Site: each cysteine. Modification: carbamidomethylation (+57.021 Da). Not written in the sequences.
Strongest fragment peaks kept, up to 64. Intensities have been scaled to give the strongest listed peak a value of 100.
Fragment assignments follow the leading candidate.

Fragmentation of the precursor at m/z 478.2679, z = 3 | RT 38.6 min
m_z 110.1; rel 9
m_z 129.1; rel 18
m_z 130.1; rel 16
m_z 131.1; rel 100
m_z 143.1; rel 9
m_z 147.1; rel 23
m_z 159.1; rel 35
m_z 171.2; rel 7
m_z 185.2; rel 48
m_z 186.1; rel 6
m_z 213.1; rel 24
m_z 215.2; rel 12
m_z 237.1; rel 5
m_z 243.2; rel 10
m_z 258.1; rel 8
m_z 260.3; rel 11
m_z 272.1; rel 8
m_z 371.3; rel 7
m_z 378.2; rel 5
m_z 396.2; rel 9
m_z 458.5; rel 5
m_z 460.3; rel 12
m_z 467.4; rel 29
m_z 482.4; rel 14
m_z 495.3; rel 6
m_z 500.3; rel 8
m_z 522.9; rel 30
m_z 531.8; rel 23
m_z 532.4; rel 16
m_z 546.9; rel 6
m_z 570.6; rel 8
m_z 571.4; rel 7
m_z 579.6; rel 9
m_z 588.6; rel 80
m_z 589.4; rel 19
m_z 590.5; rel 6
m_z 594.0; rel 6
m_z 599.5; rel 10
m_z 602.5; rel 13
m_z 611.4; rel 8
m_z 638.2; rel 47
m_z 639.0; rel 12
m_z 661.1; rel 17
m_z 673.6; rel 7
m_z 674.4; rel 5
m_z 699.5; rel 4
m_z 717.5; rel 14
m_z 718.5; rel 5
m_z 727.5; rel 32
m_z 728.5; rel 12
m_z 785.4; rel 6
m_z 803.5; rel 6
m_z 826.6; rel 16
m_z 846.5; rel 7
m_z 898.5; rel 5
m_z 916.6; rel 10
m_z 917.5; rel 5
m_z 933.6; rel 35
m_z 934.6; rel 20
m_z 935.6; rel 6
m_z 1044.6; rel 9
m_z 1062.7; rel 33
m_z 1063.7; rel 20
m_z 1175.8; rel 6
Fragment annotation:
| m/z | ion |
|---|---|
| 147.1 | y1 +K |
| 260.3 | y2 +L |
| 460.3 | y4 +SL |
| 717.5 | y6 +KE |
| 846.5 | y7 +E |
| 933.6 | y8 +S |
| 467.4 | y8 2+ |
| 1062.7 | y9 +E |
| 531.8 | y9 2+ |
| 1175.8 | y10 +L |
| 588.6 | y10 2+ |
| 638.2 | y11 2+ +V |
| 673.6 | y12 2+ +A |
| 159.1 | b2 +SA |
| 258.1 | b3 +V |
| 371.3 | b4 +L |
| 500.3 | b5 +E |
| 129.1 | y1-H2O |
| 243.2 | y2-NH3 |
| 571.4 | y5-H2O |
| 699.5 | y6-H2O |
| 916.6 | y8-NH3 |
| 458.5 | y8-H2O 2+ |
| 1044.6 | y9-H2O |
| 579.6 | y10-H2O 2+ |
| 482.4 | b5-H2O |
| 826.6 | b8-H2O |
| 131.1 | a2 |
| 718.5 | y6 iso1 |
| 917.5 | y8-NH3 iso1 |
| 934.6 | y8 iso1 |
| 1063.7 | y9 iso1 |
Likeliest peptide: SAVLESEKESLLK, confident
Mods: none
Formula: C62H109N15O23
Theoretical neutral mass: 1431.7821 Da
Mass error: -0.1 ppm
Bonds covered: 10 of 12
From protein: Uncharacterized protein (TGME49_244470, S8GFE9)
Protein positions: 1836-1848
Observed mass: 1431.782 Da
Order taken from the database: K8-E9, S10-L11

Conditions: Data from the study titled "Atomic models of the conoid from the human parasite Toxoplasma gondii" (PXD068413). Organism(s): Toxoplasma gondii. Enzymatic digestion was performed using trypsin. Instrument used: Orbitrap Eclipse. The fragment scans are low resolution (about ±0.5 m/z).